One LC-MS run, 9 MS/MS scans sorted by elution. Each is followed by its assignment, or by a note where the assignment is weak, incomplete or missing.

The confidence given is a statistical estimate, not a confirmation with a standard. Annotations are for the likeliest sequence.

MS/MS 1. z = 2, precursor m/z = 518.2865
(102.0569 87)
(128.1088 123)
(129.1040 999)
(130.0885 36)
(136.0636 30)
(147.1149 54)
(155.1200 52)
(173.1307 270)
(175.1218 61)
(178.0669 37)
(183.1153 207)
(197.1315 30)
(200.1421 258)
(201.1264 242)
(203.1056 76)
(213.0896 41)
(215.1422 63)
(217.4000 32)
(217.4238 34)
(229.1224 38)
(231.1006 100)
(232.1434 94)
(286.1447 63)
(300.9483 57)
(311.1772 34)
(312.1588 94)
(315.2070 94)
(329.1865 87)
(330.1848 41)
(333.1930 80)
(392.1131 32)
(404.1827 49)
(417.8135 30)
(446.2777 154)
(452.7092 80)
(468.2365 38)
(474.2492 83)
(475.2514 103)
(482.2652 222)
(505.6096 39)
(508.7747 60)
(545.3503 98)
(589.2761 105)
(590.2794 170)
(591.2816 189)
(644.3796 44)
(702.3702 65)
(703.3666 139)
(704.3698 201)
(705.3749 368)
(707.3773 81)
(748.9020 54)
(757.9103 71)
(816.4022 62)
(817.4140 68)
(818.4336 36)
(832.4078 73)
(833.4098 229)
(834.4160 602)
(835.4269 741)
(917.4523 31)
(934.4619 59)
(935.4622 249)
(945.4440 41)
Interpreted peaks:
  175.1218 y1
  232.1434 y2
  333.1930 y3
  446.2777 y4
  545.3503 y5
  705.3749 y6
  200.1421 b2
  329.1865 b3
  183.1153 b2-17
  311.1772 b3-18
  312.1588 b3-17
  508.7747 p-17^2
  102.0569 Imm-E
Match: AKEC[Carbamidomethyl]VITGR as its M+2 isotope (confident)
Explained intensity: 21%; Organism: Carnobacterium maltaromaticum

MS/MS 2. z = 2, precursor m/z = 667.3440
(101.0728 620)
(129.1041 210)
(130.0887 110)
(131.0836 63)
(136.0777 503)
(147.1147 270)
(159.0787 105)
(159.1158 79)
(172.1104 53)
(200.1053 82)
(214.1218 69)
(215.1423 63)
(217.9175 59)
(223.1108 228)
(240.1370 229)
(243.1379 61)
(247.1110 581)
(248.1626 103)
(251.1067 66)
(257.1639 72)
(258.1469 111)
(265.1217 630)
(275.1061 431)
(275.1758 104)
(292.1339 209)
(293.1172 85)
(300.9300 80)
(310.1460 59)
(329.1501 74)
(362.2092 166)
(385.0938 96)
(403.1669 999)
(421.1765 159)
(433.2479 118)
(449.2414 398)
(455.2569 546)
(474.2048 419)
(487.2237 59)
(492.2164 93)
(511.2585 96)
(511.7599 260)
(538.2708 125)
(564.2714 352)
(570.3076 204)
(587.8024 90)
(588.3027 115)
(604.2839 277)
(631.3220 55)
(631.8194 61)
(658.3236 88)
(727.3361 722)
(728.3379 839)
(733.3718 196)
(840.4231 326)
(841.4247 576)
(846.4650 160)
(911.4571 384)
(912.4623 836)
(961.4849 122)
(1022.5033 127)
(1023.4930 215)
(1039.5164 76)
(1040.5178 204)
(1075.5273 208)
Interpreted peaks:
  147.1147 y1
  248.1626 y2
  433.2479 y4
  570.3076 y5
  733.3718 y6
  846.4650 y7
  961.4849 y8
  1075.5273 y9
  538.2708 y9^2
  587.8024 y10^2
  631.3220 y11^2
  159.0787 b2
  258.1469 b3
  487.2237 b5
  129.1041 y1-18
  130.0887 y1-17
  240.1370 b3-18
  131.0836 a2
  658.3236 p-17^2
  136.0777 Imm-Y
  588.3027 y10^2 M+1
  631.8194 y11^2 M+1
Match: ASVNDLYHNATK as its M+1 isotope (confident)
Explained intensity: 22%; Organism: Carnobacterium maltaromaticum

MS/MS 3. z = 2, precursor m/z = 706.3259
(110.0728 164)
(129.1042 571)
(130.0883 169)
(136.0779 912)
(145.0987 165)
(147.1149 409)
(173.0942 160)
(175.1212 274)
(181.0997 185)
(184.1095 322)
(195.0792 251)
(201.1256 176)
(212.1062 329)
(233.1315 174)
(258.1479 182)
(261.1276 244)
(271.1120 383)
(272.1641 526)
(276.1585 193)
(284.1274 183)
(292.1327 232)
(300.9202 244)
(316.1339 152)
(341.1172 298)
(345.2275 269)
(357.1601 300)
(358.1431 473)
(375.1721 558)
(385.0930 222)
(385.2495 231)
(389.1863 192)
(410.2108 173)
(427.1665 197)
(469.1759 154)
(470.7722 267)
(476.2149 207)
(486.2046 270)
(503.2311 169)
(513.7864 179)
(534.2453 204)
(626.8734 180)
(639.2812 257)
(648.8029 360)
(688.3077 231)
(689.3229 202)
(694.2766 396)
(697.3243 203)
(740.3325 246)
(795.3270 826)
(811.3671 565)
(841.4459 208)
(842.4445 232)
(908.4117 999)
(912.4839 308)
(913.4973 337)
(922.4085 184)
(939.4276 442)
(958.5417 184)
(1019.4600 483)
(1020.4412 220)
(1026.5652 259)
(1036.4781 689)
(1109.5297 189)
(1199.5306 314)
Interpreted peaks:
  147.1149 y1
  276.1585 y2
  534.2453 y4
  694.2766 y5
  795.3270 y6
  908.4117 y7
  1036.4781 y8
  1199.5306 y9
  648.8029 y10^2
  212.1062 b2
  375.1721 b3
  503.2311 b4
  129.1042 y1-18
  130.0883 y1-17
  258.1479 y2-18
  1019.4600 y8-17
  195.0792 b2-17
  357.1601 b3-18
  358.1431 b3-17
  486.2046 b4-17
  184.1095 a2
  233.1315 internal-PY-28
  261.1276 internal-PY
  292.1327 internal-YQ
  389.1863 internal-PYQ
  136.0779 Imm-Y
Match: NPYQLTC[Carbamidomethyl]EEEK as its M+1 isotope (confident)
Explained intensity: 52%; Organism: Carnobacterium maltaromaticum

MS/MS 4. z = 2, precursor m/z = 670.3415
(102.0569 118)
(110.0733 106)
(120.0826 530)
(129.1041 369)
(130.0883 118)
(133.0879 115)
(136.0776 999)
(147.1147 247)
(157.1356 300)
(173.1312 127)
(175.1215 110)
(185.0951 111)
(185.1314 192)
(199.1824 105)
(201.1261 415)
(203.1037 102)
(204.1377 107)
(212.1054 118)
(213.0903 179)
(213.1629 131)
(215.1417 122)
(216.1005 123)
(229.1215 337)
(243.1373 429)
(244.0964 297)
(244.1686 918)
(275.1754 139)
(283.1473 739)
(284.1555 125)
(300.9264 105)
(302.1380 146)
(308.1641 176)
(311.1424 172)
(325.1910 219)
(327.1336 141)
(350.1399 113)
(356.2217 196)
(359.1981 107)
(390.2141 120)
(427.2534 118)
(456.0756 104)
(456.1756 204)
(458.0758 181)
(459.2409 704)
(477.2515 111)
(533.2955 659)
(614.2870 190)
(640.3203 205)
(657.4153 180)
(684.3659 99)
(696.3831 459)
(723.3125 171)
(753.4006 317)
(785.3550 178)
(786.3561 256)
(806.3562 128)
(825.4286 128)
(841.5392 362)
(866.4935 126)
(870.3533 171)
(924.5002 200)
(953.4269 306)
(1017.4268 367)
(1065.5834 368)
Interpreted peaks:
  147.1147 y1
  204.1377 y2
  275.1754 y3
  477.2515 y4
  640.3203 y5
  753.4006 y6
  866.4935 y7
  129.1041 y1-18
  130.0883 y1-17
  459.2409 y4-18
  213.0903 b2-18
  327.1336 b3-18
  456.1756 b4-18
  102.0569 a1
  203.1037 a2
  136.0776 Imm-Y
Match: ETNEILYW[Oxidation]AGK (fairly confident)
Explained intensity: 27%; Organism: Carnobacterium maltaromaticum

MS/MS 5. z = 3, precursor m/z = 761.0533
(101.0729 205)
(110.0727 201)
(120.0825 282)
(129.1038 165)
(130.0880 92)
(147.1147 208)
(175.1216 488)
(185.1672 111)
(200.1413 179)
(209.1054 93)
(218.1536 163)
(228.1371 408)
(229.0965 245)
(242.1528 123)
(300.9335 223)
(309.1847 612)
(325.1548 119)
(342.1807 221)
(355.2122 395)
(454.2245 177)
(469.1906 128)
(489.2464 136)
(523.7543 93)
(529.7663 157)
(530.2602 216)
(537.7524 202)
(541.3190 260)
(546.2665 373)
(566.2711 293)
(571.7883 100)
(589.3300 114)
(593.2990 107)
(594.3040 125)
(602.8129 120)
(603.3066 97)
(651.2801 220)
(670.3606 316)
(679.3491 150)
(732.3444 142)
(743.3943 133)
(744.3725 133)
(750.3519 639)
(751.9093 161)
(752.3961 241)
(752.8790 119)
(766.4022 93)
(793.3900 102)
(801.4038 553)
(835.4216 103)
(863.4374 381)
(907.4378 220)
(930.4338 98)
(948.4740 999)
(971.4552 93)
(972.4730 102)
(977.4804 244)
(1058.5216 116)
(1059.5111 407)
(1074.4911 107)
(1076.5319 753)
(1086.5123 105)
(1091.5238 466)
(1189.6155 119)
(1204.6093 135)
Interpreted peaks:
  147.1147 y1
  218.1536 y2
  355.2122 y3
  541.3190 y5
  670.3606 y6
  801.4038 y7
  948.4740 y8
  1076.5319 y9
  1189.6155 y10
  651.2801 b6
  750.3519 b7
  863.4374 b8
  977.4804 b9
  489.2464 b9^2
  1091.5238 b10
  546.2665 b10^2
  1204.6093 b11
  602.8129 b11^2
  129.1038 y1-18
  130.0880 y1-17
  200.1413 y2-18
  1058.5216 y9-18
  1059.5111 y9-17
  529.7663 y9-18^2
  530.2602 y9-17^2
  732.3444 b7-18
  1074.4911 b10-17
  537.7524 b10-17^2
  209.1054 internal-HA
  228.1371 internal-LN
  229.0965 internal-NN
  242.1528 internal-IQ
  342.1807 internal-LNN
  101.0729 Imm-Q
  110.0727 Imm-H
  120.0825 Imm-F
Match: SPHEEAVLNNIQFMESVHAK as its M+1 isotope (confident)
Explained intensity: 68%; Organism: Carnobacterium maltaromaticum

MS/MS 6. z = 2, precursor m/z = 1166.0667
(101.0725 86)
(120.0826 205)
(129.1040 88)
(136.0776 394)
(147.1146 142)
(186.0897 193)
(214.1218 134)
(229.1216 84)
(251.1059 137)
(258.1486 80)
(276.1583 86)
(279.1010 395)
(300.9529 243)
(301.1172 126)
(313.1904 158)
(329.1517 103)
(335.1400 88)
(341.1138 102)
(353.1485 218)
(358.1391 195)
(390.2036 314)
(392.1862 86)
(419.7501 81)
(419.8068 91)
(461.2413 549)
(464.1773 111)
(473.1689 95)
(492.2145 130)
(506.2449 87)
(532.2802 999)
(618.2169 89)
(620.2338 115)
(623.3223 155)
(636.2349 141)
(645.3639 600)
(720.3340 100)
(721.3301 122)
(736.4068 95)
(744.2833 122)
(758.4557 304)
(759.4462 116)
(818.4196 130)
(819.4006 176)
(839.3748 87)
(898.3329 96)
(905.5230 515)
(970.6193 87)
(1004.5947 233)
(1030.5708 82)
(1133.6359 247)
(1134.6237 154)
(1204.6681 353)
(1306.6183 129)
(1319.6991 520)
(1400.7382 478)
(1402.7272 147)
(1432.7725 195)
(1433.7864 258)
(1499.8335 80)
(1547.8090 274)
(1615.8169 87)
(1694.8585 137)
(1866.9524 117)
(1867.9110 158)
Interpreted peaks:
  147.1146 y1
  276.1583 y2
  390.2036 y3
  461.2413 y4
  532.2802 y5
  645.3639 y6
  758.4557 y7
  905.5230 y8
  1004.5947 y9
  1133.6359 y10
  1204.6681 y11
  1319.6991 y12
  1432.7725 y13
  1547.8090 y14
  1866.9524 y17
  279.1010 b2
  464.1773 b4
  636.2349 b6
  898.3329 b8
  129.1040 y1-18
  258.1486 y2-18
  618.2169 b6-18
  251.1059 a2
  186.0897 internal-GQ
  229.1216 internal-DL
  301.1172 internal-DGQ
  358.1391 internal-DGQG
  101.0725 Imm-Q
  120.0826 Imm-F
  136.0776 Imm-Y
  1433.7864 y13 M+1
Match: YDGQGDFDLDAEVFLLAANEK as its M+1 isotope (confident)
Explained intensity: 65%; Organism: Carnobacterium maltaromaticum

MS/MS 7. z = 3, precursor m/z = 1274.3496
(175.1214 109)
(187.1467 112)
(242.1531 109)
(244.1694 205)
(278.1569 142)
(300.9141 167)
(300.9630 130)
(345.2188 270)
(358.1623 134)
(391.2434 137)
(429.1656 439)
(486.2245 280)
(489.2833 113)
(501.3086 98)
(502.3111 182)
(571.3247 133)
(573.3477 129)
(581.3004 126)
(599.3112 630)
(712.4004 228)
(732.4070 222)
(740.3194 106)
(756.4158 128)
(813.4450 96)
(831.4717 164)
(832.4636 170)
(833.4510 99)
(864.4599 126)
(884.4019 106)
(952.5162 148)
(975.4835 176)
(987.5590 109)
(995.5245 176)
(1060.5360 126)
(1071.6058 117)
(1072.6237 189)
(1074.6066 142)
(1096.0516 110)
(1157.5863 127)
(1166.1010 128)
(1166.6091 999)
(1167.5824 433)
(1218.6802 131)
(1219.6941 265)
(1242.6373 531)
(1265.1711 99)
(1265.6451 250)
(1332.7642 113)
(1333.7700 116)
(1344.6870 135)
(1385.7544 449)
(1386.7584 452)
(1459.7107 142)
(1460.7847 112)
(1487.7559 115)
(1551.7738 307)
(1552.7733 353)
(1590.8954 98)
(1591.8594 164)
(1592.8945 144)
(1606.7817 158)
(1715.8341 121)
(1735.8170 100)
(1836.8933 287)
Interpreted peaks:
  175.1214 y1
  489.2833 y4
  732.4070 y7
  831.4717 y8
  987.5590 y10
  1074.6066 y11
  1385.7544 y14
  1265.6451 b22^2
  571.3247 y5-17
  813.4450 y8-18
  1242.6373 y24-18^2
  864.4599 b15-17^2
  1606.7817 b30-18^2
  1386.7584 y14 M+1
Match: QTIEDLKPEYVIIDSIQTMSQPDVSGVVGSVSQVR as its M+3 isotope (tentative)

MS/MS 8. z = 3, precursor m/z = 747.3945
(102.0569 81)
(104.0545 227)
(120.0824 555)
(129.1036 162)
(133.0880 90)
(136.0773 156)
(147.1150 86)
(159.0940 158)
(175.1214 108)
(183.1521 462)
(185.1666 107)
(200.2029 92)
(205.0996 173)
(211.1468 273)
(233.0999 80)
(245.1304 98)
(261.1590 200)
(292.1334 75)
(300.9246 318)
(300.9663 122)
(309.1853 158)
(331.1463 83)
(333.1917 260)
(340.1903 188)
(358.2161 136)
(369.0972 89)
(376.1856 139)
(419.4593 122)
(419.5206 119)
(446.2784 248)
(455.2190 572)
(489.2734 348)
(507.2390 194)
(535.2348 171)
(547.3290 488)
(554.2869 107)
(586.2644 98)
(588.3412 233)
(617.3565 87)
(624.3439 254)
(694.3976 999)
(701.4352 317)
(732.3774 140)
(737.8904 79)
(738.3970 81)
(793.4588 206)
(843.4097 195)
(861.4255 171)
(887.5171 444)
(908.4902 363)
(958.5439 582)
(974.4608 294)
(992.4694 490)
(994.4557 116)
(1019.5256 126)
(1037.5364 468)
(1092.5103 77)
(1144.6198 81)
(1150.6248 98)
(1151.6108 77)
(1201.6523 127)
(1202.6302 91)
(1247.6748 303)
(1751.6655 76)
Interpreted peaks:
  175.1214 y1
  333.1917 y3
  446.2784 y4
  547.3290 y5
  694.3976 y6
  793.4588 y7
  908.4902 y8
  1037.5364 y9
  1150.6248 y10
  1247.6748 y11
  624.3439 y11^2
  861.4255 b7
  992.4694 b8
  1019.5256 y9-18
  737.8904 y13-17^2
  292.1334 b5-18^2
  843.4097 b7-18
  974.4608 b8-18
  102.0569 a1
  233.0999 a2
  183.1521 internal-PI-28
  211.1468 internal-PI
  245.1304 internal-PF
  340.1903 internal-PIE
  358.2161 internal-PFL
  455.2190 internal-PIED
  554.2869 internal-PIEDV
  104.0545 Imm-M
  120.0824 Imm-F
  738.3970 y13-17^2 M+1
Match: EMDKPFLMPIEDVFTITGR as its M+1 isotope (fairly confident)
Explained intensity: 59%; Organism: Carnobacterium maltaromaticum

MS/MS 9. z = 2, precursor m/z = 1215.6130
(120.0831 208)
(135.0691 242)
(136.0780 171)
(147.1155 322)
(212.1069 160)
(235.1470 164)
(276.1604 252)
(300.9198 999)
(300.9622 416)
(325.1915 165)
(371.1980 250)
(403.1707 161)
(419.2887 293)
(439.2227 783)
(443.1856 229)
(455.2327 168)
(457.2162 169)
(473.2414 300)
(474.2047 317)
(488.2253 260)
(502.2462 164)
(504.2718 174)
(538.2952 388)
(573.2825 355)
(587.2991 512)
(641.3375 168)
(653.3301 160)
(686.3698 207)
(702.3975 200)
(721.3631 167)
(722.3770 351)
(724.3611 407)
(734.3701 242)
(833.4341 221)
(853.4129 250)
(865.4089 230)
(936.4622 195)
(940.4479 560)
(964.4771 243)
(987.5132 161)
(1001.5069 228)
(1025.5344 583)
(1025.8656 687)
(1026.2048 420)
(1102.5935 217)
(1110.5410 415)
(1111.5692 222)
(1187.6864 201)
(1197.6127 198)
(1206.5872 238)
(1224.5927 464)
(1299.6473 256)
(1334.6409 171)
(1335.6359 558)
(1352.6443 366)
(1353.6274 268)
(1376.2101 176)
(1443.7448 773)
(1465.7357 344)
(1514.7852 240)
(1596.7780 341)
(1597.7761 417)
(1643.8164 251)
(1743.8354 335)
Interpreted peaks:
  147.1155 y1
  276.1604 y2
  439.2227 y3
  538.2952 y4
  724.3611 y6
  853.4129 y7
  1110.5410 y10
  1224.5927 y11
  1352.6443 y12
  1465.7357 y13
  1596.7780 y14
  1743.8354 y15
  371.1980 b4
  573.2825 b6
  686.3698 b7
  833.4341 b8
  964.4771 b9
  1334.6409 y12-18
  1335.6359 y12-17
  1206.5872 p-17^2
  403.1707 internal-VGDM
  120.0831 Imm-F
  136.0780 Imm-Y
  1597.7761 y14 M+1
Match: VVGDMALFMIQNGLSEADVYEK as its M+1 isotope (confident)
Explained intensity: 40%; Organism: Carnobacterium maltaromaticum

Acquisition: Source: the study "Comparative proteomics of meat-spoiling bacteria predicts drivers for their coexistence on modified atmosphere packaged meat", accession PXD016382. The sample: material: bacterial cells; medium: meat simulation medium; time: exponential growth phase. Proteolysis was carried out with trypsin. Run on Q Exactive HF-X, fragmented with HCD.